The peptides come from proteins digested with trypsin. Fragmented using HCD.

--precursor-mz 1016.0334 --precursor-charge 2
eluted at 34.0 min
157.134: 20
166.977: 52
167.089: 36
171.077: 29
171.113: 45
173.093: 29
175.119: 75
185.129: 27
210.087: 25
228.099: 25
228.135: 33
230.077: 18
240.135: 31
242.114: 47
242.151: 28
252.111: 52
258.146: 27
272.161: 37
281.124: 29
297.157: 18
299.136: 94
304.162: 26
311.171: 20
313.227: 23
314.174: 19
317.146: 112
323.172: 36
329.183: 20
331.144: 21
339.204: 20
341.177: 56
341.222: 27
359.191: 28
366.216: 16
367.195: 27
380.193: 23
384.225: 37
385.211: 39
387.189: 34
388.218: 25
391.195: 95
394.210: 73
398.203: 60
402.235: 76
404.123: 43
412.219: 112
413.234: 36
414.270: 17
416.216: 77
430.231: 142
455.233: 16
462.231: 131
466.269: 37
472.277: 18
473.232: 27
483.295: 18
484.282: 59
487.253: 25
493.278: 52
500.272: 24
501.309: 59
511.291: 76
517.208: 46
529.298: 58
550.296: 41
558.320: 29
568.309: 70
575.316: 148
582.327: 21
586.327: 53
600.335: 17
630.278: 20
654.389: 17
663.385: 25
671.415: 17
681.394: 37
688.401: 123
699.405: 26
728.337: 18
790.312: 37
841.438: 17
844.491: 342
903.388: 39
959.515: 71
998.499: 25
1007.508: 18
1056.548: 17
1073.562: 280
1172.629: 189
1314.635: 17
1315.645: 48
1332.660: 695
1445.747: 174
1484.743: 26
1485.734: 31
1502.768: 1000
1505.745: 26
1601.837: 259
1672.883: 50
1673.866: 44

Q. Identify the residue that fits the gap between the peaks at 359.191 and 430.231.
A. The peaks are 71.040 apart, matching alanine (A) with residue mass 71.037.

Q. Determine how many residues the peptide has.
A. It contains 20 residues.

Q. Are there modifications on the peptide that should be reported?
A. Yes, list carbamidomethylation on C9.

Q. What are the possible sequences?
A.
#1 LGSTAVGIC[Carbamidomethyl]VNDGVILASER 0.99

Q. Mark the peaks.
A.
  1502.768 y(14)
  1332.660 y(12)
  844.491 y(8)
  1073.562 y(10)
  1601.837 y(15)
  1172.629 y(11)
  1445.747 y(13)
  575.316 y(5)
  430.231 b(5)
  462.231 y(4)
  688.401 y(6)
  317.146 int(GSTA)
  412.219 b(5)-H2O
  391.195 y(3)
  402.235 a(5)
  511.291 b(6)-H2O
  175.119 y(1)
  959.515 y(9)
  568.309 b(7)-H2O
  529.298 b(6)
  586.327 b(7)
  1672.883 y(16)
  1315.645 y(12)-NH3
  171.113 b(2)
  385.211 int(DGVI)
  681.394 b(8)-H2O
  272.161 int(TAV)
  228.135 int(AVG)
  240.135 b(3)-H2O
  1485.734 y(14)-NH3
  173.093 int(TA)
  359.191 b(4)
  185.129 int(LA)
  258.146 b(3)
  341.222 int(AVGI)
  1484.743 y(14)-H2O
  304.162 y(2)
  699.405 b(8)
  331.144 int(GIC[Carbamidomethyl])
  157.134 int(LA-CO)
  329.183 int(TAVG)
  230.077 int(ND)
  671.415 a(8)

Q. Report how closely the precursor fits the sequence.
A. Referenced to the computed m/z of 1016.0306, the error is +2.8 ppm.

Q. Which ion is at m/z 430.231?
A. m/z 430.231: b(5), the first 5 residues (LGSTA), charge 1+.

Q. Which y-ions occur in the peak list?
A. y1, y2, y3, y4, y5, y6, y8, y9, y10, y11, y12, y13, y14, y15 and y16.

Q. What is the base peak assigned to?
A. Ion y(14) is the peak at m/z 1502.768: the last 14 residues (GICVNDGVILASER), charge 1+.